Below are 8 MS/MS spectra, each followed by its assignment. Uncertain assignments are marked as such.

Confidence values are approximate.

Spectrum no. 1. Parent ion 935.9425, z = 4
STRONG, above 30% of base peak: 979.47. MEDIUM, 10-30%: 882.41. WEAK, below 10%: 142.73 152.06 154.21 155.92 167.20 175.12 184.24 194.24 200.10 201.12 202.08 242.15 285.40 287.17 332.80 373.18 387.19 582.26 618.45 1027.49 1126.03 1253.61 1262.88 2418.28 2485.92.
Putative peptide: SGGLYDTPGC[Carbamidomethyl]PTLPHHLIALC[Carbamidomethyl]DISADPGGSVEFMR
Estimated probability: 0.60
Fragment matches:
* 979.47 = y9
* 882.41 = y8
* 175.12 = y1
* 201.12 = internal-IS
* 582.26 = y4
* 202.08 = b3

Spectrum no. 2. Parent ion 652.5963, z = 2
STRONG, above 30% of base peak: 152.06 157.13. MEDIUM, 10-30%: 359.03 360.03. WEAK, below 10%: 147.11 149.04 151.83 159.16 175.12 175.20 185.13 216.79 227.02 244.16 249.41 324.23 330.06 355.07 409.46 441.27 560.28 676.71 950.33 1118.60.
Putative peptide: no confident match

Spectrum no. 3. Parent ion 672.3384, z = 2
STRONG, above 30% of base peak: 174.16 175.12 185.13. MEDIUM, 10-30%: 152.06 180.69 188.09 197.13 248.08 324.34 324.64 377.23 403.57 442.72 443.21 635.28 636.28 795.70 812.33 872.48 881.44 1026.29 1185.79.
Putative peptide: unknown

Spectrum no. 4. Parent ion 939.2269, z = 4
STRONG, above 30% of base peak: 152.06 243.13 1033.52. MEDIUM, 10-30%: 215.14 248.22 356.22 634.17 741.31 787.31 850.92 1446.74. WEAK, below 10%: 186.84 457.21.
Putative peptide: LEIEPVQVSHDQDATLNFATVQSVVPGAHGLYYR
Estimated probability: 0.60
Fragment matches:
* 1033.52 = y9
* 243.13 = b2
* 356.22 = b3
* 215.14 = a2
* 1446.74 = y13

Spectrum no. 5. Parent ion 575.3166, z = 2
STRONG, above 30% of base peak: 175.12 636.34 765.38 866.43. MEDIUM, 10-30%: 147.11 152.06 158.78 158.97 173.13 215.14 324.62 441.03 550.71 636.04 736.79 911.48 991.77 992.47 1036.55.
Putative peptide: LGLTEYQAVR
Estimated probability: 0.95
Monoisotopic mass: 1148.6190 Da
Precursor error: -0.3 ppm
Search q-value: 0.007
Fragment matches:
* 866.43 = y7
* 765.38 = y6
* 175.12 = y1
* 636.34 = y5
* 1036.55 = y9
* 215.14 = internal-LT

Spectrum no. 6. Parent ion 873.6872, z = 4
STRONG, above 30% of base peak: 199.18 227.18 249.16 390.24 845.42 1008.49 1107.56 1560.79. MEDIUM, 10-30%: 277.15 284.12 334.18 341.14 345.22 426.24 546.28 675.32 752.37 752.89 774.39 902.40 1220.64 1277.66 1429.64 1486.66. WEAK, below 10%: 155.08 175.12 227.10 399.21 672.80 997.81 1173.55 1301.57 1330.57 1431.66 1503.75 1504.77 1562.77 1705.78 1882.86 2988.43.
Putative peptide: LLYLGAASGTTVSHC[Carbamidomethyl]SDVVGPEGIVYAVEFSHR
Estimated probability: 0.90
Monoisotopic mass: 3490.7191 Da
Precursor error: +0.2 ppm
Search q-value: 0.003
Fragment matches:
* 1008.49 = y8
* 1107.56 = y9
* 227.18 = b2
* 1560.79 = y14
* 199.18 = a2
* 390.24 = b3
* 845.42 = y7
* 249.16 = internal-LY-CO
* 774.39 = y6
* 284.12 = internal-GPE
* 675.32 = y5
* 1277.66 = y11
* 277.15 = internal-LY
* 752.37 = y13^2
* 546.28 = y4
* 334.18 = internal-YLG
* 341.14 = internal-GPEG
* 1220.64 = y10
* 155.08 = internal-GP
* 1503.75 = y13
* 399.21 = y3
* 227.10 = internal-PE
* 175.12 = y1

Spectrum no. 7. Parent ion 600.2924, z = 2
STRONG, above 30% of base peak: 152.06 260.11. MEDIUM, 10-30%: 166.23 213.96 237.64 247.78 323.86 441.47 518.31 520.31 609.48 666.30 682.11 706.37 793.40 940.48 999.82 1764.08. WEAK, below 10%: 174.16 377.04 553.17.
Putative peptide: VC[Carbamidomethyl]FSPEYLGK
Estimated probability: 0.90
Monoisotopic mass: 1198.5692 Da
Precursor error: +0.8 ppm
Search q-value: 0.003
Fragment matches:
* 260.11 = b2
* 706.37 = y6
* 940.48 = y8
* 793.40 = y7

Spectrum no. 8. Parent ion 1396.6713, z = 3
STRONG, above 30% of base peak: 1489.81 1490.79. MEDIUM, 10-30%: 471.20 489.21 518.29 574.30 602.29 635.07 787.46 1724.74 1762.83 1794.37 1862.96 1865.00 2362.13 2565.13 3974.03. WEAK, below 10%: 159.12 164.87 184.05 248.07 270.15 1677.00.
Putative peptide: SC[Carbamidomethyl]IAGLPPVEEHM[Oxidation]TFNPNADEPLYPAEEIYGIVGSNLK
Estimated probability: 0.60
Fragment matches:
* 1489.81 = y14
* 489.21 = b5
* 1862.96 = y17
* 787.46 = y8
* 574.30 = a6
* 602.29 = b6
* 518.29 = y5
* 471.20 = b5-H2O
* 248.07 = b2

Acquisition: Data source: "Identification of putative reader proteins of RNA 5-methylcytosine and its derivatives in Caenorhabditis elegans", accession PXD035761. Sample from Caenorhabditis elegans. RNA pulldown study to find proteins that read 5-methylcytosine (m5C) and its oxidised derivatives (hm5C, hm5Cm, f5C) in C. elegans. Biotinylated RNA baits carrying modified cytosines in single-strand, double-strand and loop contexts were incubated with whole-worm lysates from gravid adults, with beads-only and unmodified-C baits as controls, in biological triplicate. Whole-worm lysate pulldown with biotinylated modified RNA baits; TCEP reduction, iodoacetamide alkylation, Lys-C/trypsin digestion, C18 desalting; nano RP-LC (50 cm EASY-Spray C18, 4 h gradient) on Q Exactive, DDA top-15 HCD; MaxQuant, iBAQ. The protease here was trypsin. The data come from Q Exactive. These are deconvoluted peaks, so an ion of higher charge, the precursor included, can appear at its 1+ m/z.